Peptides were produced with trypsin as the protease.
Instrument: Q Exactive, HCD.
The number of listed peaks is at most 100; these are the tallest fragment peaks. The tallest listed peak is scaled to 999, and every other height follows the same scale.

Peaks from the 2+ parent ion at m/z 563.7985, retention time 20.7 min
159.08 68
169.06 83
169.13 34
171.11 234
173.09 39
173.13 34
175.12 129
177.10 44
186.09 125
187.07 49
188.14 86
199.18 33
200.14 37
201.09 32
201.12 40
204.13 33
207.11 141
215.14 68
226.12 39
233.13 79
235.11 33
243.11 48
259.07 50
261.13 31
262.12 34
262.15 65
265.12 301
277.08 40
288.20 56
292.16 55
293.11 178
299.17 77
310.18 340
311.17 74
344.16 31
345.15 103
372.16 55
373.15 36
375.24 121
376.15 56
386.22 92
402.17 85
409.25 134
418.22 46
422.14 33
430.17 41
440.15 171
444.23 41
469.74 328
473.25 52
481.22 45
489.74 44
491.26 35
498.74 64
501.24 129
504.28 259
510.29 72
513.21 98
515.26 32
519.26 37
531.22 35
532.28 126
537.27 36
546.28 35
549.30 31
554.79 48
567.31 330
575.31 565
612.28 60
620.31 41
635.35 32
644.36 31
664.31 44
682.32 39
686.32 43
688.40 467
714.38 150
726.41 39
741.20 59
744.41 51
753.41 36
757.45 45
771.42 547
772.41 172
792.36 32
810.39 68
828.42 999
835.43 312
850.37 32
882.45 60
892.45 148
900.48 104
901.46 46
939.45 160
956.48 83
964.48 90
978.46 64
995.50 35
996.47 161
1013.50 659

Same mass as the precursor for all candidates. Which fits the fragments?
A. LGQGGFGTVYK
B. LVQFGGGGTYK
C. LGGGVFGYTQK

The answer is A. Series b and y, matched ions: 10 for A, 2 for B and 3 for C.

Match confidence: 0.98
Fragment ions:
ion	m/z
y2 +YK	310.18
y3 +V	409.25
y4 +T	510.29
y5 +G	567.31
y6 +F	714.38
y8 +GG	828.42
y9 +Q	956.48
y10 +G	1013.50
b2 +LG	171.11
b3 +Q	299.17
y2-H2O	292.16
y5-H2O	549.30
y9-NH3	939.45
y9-H2O²⁺	469.74
y10-H2O	995.50
y10-NH3	996.47
y10-NH3²⁺	498.74
p-H2O²⁺	554.79
GQG internal	243.11
GGF internal	262.12
Likely interfering peptide: YEM(+15.99)LAELSR [z=2] - y1 175.12, y2 262.15, b2 293.11, y3 375.24, b3 440.15, y4 504.28, y5 575.31, y6 688.40, y7 835.43